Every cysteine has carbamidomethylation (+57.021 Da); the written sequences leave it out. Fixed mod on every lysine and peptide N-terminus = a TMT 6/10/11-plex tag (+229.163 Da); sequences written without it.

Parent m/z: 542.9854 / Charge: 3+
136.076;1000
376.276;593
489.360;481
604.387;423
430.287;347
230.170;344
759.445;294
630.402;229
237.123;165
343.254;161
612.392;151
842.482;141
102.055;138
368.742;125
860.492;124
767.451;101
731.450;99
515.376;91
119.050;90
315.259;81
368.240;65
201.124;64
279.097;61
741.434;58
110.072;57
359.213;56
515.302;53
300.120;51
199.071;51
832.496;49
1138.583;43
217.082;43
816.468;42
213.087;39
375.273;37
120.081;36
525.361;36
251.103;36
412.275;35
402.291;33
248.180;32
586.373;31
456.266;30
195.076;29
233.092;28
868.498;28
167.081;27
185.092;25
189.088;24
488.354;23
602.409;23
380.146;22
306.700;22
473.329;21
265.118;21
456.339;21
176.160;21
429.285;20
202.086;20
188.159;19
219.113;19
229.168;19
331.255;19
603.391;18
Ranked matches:
  LSISETYDLK (99%)
Molecular formula: C68[13C]8H125N13[15N]2O23
Calculated monoisotopic mass: 1625.9282 Da
From protein: Alpha-1-antiproteinase (SERPINA1, P34955)
Precursor neutral mass: 1625.934 Da
Peak annotations: 136.076 [imm Y]; 376.276 [y1]; 489.360 [y2]; 604.387 [y3]; 430.287 [b2]; 230.170 [cleaved tag]; 759.445 [b5]; 630.402 [b4]; 237.123 [internal TY-CO]; 343.254 [b1]; 612.392 [b4-H2O]; 842.482 [b6-H2O]; 102.055 [imm E]; 860.492 [b6]; 767.451 [y4]; 731.450 [a5]; 515.376 [a3]; 315.259 [a1]; 201.124 [internal SI]; 279.097 [internal YD]; 741.434 [b5-H2O]; 199.071 [internal SE-H2O]; 832.496 [a6]; 1138.583 [b8]; 217.082 [internal SE]; 525.361 [b3-H2O]; 251.103 [internal YD-CO]; 412.275 [b2-H2O]; 402.291 [a2]; 586.373 [y3-H2O]; 868.498 [y5]; 189.088 [internal SE-CO]; 602.409 [a4]; 380.146 [internal TYD]; 265.118 [internal TY]

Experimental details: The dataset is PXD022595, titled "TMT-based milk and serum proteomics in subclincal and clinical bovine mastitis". Sample species: Bos taurus. Sample details: material: serum. The peptides result from digestion with trypsin. The instrument used was Q Exactive.